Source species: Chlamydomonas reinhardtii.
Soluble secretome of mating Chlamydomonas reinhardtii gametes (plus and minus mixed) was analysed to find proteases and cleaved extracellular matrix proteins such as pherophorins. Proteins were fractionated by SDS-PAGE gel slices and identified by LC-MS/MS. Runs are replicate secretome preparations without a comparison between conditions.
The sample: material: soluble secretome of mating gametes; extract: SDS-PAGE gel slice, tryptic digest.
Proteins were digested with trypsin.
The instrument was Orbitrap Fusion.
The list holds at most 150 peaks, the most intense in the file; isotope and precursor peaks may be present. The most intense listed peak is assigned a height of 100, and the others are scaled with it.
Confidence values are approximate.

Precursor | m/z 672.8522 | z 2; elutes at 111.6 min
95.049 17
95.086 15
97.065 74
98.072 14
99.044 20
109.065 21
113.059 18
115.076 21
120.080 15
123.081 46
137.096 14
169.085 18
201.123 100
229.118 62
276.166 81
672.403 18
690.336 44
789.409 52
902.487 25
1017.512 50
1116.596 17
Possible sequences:
- DIVDLVEVADTR (99%)
Modified residues: none; Formula: C57H97N15O22; Error: -2.5 ppm; Share of listed intensity explained: 58%; Bonds covered: 6 of 11; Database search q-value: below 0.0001; Neutral mass: 1343.690 Da; Residues whose order the peaks leave open: D1-I2, E7-D10, T11-R12
Marked peaks: y2 (276.166), y6 (690.336), y7 (789.409), y8 (902.487), y9 (1017.512), y10 (1116.596), b2 (229.118), a2 (201.123)